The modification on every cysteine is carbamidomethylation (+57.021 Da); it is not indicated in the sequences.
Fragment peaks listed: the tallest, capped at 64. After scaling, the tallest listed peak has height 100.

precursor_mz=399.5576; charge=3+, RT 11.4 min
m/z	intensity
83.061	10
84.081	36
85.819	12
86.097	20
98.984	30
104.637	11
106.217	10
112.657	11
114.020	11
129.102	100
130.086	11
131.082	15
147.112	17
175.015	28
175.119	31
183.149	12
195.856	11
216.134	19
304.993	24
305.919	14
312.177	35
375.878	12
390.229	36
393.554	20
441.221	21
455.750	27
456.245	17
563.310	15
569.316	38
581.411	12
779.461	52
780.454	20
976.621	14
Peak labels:
y1: 175.12
y2: 312.18
y3: 441.22
y4: 569.32
y6++: 390.23
y7++: 455.75
y9++: 563.31
y9+++: 375.88
a2: 131.08
p-H2O+++: 393.55
int SK: 216.13
imm(K-NH3): 84.08
imm(L/I): 86.10
Shortlist:
* ASKMPLKEHR (99%)
Mods: none
Elemental formula: C51H89N17O14S
Monoisotopic mass: 1195.6496 Da
Explained intensity: 43%
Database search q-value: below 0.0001
Organism: Bacillus atrophaeus
Residues whose order the peaks leave open: S2-K3, P5-L6

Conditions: Sample: Bacillus atrophaeus ATCC 9372. Recorded for this sample: strain: ATCC 9372; material: spores; extract: SDS-PAGE single band, trypsin digest. The protein sample was treated with trypsin for digestion. Acquisition was done on Q Exactive HF.